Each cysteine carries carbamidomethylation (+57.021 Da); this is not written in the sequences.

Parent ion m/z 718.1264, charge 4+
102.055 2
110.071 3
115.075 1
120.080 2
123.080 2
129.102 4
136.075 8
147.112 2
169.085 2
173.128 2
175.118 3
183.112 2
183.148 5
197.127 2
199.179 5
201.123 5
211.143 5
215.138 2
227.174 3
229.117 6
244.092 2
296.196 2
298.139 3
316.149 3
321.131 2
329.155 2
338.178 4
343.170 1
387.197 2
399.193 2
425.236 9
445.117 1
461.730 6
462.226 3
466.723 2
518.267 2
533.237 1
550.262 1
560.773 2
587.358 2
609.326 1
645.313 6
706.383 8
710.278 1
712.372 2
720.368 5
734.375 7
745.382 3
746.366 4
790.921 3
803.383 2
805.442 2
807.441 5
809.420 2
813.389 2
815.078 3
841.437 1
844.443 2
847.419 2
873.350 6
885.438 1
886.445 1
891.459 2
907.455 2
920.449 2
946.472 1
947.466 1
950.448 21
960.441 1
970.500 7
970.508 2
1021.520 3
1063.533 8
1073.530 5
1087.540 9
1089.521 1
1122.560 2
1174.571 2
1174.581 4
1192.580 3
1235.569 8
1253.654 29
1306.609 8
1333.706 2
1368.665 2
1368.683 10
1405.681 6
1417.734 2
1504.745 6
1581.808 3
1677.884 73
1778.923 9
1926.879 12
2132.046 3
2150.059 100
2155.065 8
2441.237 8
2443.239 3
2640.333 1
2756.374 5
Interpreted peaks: 175.118 y1 | 587.358 y5 | 807.441 y7 | 970.508 y8 | 1253.654 y11 | 1368.683 y12 | 734.375 y13^2 | 790.921 y14^2 | 1677.884 y15 | 1778.923 y16 | 2441.237 y22 | 2756.374 y25 | 229.117 b2 | 316.149 b3 | 1192.580 b11 | 298.139 b3-18 | 1073.530 b10-18 | 1174.581 b11-18 | 201.123 a2 | 425.236 int(PLVD) | 110.071 immonium H | 136.075 immonium Y
Proposed sequence: IDSIPHLNNSTPLVDPSVYGYGVQKR (99%)
Modifications: none; Matched intensity: 36%; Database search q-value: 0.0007; Observed mass: 2868.476 Da; Residues the ladder does not order: P5-S10, P16-V18, G20-Y21, G22-K25

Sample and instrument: The study's record names Homo sapiens and Mus musculus. Recorded for this sample: method: HCD, Orbitrap MS/MS peak list (MaxQuant). The protease here was trypsin. Processing: isotope clusters collapsed and converted to charge 1; other peaks left as measured.